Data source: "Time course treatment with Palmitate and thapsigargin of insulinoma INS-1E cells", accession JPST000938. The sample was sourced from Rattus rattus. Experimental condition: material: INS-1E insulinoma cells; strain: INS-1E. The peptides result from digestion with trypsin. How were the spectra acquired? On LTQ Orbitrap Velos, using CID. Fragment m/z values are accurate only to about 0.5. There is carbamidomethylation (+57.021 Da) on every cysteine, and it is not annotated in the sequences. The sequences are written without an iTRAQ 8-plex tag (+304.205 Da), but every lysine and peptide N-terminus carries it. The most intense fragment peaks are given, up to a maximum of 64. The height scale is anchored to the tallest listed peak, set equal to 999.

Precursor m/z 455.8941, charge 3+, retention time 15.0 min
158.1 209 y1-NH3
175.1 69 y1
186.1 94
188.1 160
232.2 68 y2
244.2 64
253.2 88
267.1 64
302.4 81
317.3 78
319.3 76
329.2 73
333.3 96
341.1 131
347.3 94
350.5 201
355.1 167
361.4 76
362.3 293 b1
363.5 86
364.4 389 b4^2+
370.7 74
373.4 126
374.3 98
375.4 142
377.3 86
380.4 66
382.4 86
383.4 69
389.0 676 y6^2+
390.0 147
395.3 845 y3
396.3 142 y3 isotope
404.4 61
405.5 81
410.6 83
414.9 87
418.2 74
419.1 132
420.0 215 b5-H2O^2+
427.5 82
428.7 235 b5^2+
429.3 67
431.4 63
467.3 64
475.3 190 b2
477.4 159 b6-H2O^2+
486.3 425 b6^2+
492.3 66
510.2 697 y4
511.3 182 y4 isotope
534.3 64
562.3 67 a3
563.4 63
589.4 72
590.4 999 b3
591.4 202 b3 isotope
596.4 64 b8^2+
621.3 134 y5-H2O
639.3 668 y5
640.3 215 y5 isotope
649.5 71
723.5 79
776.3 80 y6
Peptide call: GLDHEDYGR, probability 0.99
Modifications: only the fixed ones
Monoisotopic mass: 1364.6627 Da
Backbone bonds with an ion: 8 of 8
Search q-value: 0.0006
Order not fixed by the main ion series: none